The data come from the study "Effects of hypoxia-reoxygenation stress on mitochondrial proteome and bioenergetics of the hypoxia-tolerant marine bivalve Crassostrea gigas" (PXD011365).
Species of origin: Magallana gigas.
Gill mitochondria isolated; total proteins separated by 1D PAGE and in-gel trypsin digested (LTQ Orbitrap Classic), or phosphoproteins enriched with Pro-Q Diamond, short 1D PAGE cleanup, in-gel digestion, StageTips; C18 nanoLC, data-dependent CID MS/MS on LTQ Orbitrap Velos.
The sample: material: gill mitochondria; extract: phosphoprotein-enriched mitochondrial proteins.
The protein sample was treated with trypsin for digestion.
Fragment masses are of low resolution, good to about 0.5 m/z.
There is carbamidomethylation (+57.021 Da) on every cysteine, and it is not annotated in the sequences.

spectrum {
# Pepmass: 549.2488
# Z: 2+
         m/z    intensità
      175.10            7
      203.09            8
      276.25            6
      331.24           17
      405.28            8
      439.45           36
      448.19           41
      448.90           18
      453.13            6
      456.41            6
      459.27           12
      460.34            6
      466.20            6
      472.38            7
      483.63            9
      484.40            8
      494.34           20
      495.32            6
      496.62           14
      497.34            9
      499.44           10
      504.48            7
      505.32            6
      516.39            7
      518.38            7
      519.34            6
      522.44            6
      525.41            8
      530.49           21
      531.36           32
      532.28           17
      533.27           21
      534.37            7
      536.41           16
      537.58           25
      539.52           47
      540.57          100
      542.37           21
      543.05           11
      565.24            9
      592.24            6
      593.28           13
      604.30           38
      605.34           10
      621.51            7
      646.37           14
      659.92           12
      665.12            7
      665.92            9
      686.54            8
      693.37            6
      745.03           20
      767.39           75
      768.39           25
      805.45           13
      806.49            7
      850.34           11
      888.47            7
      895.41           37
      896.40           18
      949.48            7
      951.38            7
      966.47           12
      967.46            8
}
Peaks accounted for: 540.57 (parent-H2O(2+)); 767.39 (y6); 448.19 (y7(2+)); 604.30 (y5); 895.41 (y7); 439.45 (y7-H2O(2+)); 768.39 (y6 isotope); 533.27 (y4); 494.34 (b4); 896.40 (y7 isotope); 331.24 (b3); 966.47 (y8); 605.34 (y5 isotope); 565.24 (b5); 203.09 (b2); 405.28 (y3); 967.46 (y8 isotope); 951.38 (b8); 175.10 (a2); 949.48 (y8-NH3); 534.37 (y4 isotope); 276.25 (y2); 495.32 (b4 isotope); 693.37 (b6); 466.20 (a4)
Leading candidate: MAQYAQEEK, probability 0.99
PTMs: none
Chemical formula: C46H72N12O17S
Matched intensity: 53%
Cleavages seen: 8 of 8
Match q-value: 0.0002
Neutral mass: 1096.483 Da
Residues the ladder does not order: none